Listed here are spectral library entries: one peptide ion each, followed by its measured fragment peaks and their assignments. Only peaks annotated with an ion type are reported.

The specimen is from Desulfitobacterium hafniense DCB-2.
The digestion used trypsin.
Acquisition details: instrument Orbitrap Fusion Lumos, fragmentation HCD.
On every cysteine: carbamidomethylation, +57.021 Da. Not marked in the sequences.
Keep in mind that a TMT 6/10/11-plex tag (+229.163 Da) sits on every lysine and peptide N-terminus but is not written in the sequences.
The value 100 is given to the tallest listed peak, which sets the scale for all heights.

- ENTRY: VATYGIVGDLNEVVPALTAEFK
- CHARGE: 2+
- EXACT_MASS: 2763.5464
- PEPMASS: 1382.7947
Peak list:
141.103 = 5% int PA-28
169.098 = 9% int PA
228.136 = 5% int LN
230.172 = 100% tag ion
244.095 = 7% int NE
272.126 = 5% int VGD
282.184 = 7% int PAL
301.246 = 31% a1
329.241 = 56% b1
343.164 = 6% int DLN
372.284 = 12% a2
376.279 = 34% y1
400.279 = 44% b2
454.270 = 5% int PALTA
456.250 = 4% int LNEV
473.333 = 8% a3
483.317 = 10% b3-18
501.328 = 54% b3
523.349 = 47% y2
583.314 = 6% int PALTAE
634.381 = 5% y3-18
636.397 = 12% a4
646.382 = 6% b4-18
652.392 = 19% y3
664.392 = 32% b4
721.414 = 96% b5
723.429 = 21% y4
806.504 = 30% a6
824.478 = 24% y5
834.499 = 62% b6
905.573 = 4% a7
933.568 = 36% b7
937.563 = 15% y6
990.589 = 11% b8
1008.602 = 7% y7
1087.641 = 6% y8-18
1105.647 = 87% y8
1204.723 = 18% y9
1218.703 = 10% b10
1332.746 = 7% b11
1333.747 = 10% b11 isotope
1433.801 = 5% a12
1434.801 = 5% a12 isotope
1461.786 = 15% b12
1462.792 = 15% b12 isotope
1560.858 = 7% b13
1561.858 = 9% b13 isotope
Estimated confidence: 99%

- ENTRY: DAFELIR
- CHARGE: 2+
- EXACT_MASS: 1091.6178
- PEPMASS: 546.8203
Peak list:
120.082 = 3% F immonium
158.094 = 2% y1-17
175.120 = 16% y1
230.172 = 100% tag ion
271.179 = 3% y2-17
345.201 = 5% b1
401.291 = 5% y3
416.238 = 5% b2
535.313 = 2% a3
563.308 = 9% b3
664.357 = 6% a4
692.352 = 29% b4
748.442 = 13% y6
777.441 = 3% a5
805.437 = 13% b5
Estimated confidence: 95%

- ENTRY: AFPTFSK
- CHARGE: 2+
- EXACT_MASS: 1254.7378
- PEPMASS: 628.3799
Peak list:
120.081 = 5% F immonium
171.114 = 3% int PT-28
181.098 = 4% int PT-18
199.109 = 5% int PT
217.135 = 2% int FP-28
230.171 = 100% tag ion
245.130 = 3% int FP
273.214 = 39% a1
301.209 = 80% b1
328.167 = 4% int FPT-18
346.178 = 3% int FPT
376.278 = 19% y1
420.283 = 30% a2
433.211 = 3% int PTFS
445.300 = 2% y2-18
448.278 = 44% b2
463.311 = 25% y2
545.332 = 2% b3
610.380 = 22% y3
618.384 = 3% a4
619.375 = 2% parent-18^2+
646.380 = 6% b4
693.418 = 2% y4-18
711.428 = 17% y4
765.453 = 6% a5
790.471 = 5% y5-18
793.448 = 5% b5
808.481 = 68% y5
880.482 = 3% b6
955.549 = 22% y6
Estimated confidence: 99%